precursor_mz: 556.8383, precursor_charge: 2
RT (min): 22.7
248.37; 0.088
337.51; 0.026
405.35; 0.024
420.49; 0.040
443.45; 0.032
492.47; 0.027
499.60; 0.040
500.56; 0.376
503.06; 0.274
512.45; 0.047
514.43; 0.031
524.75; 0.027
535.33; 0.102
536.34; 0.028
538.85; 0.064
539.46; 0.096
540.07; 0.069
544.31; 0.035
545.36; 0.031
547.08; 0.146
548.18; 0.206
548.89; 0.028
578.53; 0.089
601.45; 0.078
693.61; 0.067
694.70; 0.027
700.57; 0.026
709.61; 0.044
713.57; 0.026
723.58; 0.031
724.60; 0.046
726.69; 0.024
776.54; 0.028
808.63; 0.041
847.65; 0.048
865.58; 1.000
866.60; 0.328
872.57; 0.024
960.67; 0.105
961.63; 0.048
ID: LK(+6.02)GDDLQAIK(+6.02)
Reliability: 99%
Molecular formula: C36[13C]12H85N13O16 | Theoretical neutral mass: 1111.6640 Da | Mass error: -1.7 ppm | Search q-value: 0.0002 | Measured neutral mass: 1111.662 Da | Residues the ladder does not order: L6-Q7, A8-I9
Ions assigned: 865.58 = y8, 500.56 = y9^2+, 866.60 = y8 isotope, 548.18 = precursor-H2O^2+, 960.67 = b9, 535.33 = b5, 578.53 = y5, 248.37 = b2, 693.61 = y6, 961.63 = b9 isotope, 808.63 = y7, 420.49 = b4, 536.34 = b5 isotope, 776.54 = b7, 694.70 = y6 isotope, 337.51 = y3

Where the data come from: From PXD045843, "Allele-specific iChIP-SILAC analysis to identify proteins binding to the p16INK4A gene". The sample was taken from Homo sapiens. SILAC heavy/light cells mixed, anti-FLAG iChIP, short SDS-PAGE cut into 6 gel pieces, in-gel trypsin digestion; nano-LC C18 reversed phase on LTQ Orbitrap Velos. Experimental condition: strain: HCT116; material: cells; treatment: anti-FLAG immunoprecipitation (iChIP of p16INK4A locus). The proteins had been digested by trypsin. The mass spectrometer used was LTQ Orbitrap Velos, with CID as the fragmentation method. Fragment m/z values are accurate only to about 0.5.